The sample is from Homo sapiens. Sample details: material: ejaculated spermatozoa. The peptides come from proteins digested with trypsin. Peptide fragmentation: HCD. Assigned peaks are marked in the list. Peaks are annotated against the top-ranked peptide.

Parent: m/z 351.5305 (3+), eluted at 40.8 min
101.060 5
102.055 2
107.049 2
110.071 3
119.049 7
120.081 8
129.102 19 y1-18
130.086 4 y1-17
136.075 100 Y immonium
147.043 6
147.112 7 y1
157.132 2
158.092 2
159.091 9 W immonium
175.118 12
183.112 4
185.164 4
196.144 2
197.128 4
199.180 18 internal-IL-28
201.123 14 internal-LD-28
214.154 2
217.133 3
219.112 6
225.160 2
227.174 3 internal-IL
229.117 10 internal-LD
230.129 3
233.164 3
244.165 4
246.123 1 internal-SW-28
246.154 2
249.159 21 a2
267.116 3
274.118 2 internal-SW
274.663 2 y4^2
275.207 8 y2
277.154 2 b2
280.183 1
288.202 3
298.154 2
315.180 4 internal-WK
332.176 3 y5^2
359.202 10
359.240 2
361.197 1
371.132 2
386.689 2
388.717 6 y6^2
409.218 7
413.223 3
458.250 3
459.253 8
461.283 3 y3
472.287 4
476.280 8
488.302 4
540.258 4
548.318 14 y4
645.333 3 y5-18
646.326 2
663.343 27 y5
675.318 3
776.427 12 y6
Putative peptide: YILDSWKK, high
Modifications: none
Theoretical neutral mass: 1051.5702 Da
Error: -0.5 ppm
Backbone bonds with an ion: 6 of 7
Protein: Interferon-inducible GTPase 5 (IRGC, Q6NXR0)
Precursor neutral mass: 1051.570 Da
Order not fixed by the main ion series: Y1-I2